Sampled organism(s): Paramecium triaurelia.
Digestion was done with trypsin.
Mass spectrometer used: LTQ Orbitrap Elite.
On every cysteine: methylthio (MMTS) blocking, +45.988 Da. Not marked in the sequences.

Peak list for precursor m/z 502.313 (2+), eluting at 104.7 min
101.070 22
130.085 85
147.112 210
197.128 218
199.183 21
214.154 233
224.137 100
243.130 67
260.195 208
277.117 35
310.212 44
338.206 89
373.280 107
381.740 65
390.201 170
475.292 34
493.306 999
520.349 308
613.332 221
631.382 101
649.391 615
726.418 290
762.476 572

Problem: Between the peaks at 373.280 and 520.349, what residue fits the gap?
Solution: The gap amounts to 147.069; the matching residue is phenylalanine (F) at residue mass 147.068.

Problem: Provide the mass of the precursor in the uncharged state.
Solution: 1002.611 Da = 2 × (m/z − 1.00728).

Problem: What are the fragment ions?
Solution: 147.112 is y1 | 260.195 is y2 | 373.280 is y3 | 520.349 is y4 | 649.391 is y5 | 762.476 is y6 | 381.740 is y6++ | 130.085 is y1-NH3 | 631.382 is y5-H2O | 224.137 is b2-H2O | 338.206 is b3-NH3 | 613.332 is b5-H2O | 726.418 is b6-H2O | 101.070 is a1 | 214.154 is a2 | 493.306 is precursor-H2O++ | 277.117 is internal-EF | 390.201 is internal-IEF

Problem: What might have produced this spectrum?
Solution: QLIEFLIK
Confidence: 0.99

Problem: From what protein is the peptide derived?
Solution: RING-type domain-containing protein (POCTA_138.1.T1310135, A0A8S1XSB0, Paramecium octaurelia), residues 200 to 207; number of other genes with the same peptide: 1.